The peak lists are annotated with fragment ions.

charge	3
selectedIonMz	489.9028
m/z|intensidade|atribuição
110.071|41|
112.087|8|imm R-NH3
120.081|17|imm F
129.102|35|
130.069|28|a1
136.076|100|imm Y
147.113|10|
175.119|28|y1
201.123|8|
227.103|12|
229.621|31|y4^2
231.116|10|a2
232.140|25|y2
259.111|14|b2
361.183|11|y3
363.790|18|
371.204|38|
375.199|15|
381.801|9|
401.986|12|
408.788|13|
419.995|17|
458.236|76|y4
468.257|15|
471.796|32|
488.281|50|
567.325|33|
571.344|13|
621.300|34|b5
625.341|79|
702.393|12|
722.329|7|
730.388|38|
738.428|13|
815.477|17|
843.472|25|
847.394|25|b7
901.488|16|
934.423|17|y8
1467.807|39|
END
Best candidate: [Delta:H(2)C(2)]-MTFKSPEYPEGR - 0.80; else something unlisted - 0.20
Neutral mass: 1466.687 Da

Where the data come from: Sampled organism(s): Homo sapiens. Sample conditions: strain: HEK293T; material: cell lysate pulldown; extract: neutravidin affinity pulldown. The digest was prepared with trypsin. The data come from Orbitrap Exploris 480. The software merged each recognised isotope cluster into one peak at charge 1.